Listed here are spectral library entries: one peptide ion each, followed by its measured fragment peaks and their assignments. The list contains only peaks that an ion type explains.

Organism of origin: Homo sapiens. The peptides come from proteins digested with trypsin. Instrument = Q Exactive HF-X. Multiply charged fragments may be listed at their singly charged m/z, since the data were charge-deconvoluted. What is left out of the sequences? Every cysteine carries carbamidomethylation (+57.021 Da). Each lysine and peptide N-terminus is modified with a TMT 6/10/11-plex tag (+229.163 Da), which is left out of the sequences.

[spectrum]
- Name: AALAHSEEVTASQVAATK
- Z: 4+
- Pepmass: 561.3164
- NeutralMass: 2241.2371
# ProductMz	height	label
101.071	0.22	imm. Q
102.055	0.08	imm. E
110.071	0.13	imm. H
230.170	0.53	intact tag
359.249	0.02	y1-NH3
376.276	1.00	y1
477.323	0.11	y2
485.328	0.03	b3
548.360	0.07	y3
556.366	0.09	b4
693.424	0.08	b5
762.445	0.02	b6-H2O
780.457	0.04	b6
881.505	0.02	a7
891.489	0.06	b7-H2O
909.499	0.10	b7
1010.547	0.03	a8
1020.531	0.04	b8-H2O
1038.542	0.28	b8
1109.616	0.03	a9
1137.610	0.09	b9
1220.647	0.14	b10-H2O
1238.655	0.02	b10
1291.683	0.02	b11-H2O
How sure: 99%

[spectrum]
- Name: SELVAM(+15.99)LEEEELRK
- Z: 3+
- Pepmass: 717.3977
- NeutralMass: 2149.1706
# ProductMz	height	label
102.055	0.10	imm. E
230.170	1.00	intact tag
289.207	0.04	a1
317.202	0.09	b1
376.275	0.50	y1
418.249	0.06	a2
446.245	0.21	b2
515.350	0.07	y2-NH3
531.333	0.04	a3
559.328	0.26	b3
628.434	0.06	y3-NH3
630.402	0.13	a4
645.460	0.21	y3
658.397	0.28	b4
729.434	0.29	b5
757.479	0.06	y4-NH3
774.502	0.15	y4
812.472	0.15	b6-CH4SO
876.468	0.08	b6
886.516	0.05	y5-NH3
903.546	0.23	y5
925.554	0.06	b7-CH4SO
1032.588	0.20	y6
1054.599	0.05	b8-CH4SO
1161.629	0.08	y7
1274.712	0.04	y8
1357.750	0.07	y9-CH4SO
1428.788	0.23	y10-CH4SO
1527.857	0.13	y11-CH4SO
1640.938	0.11	y12-CH4SO
1769.989	0.05	y13-CH4SO
2150.171	0.29	precursor
How sure: 99%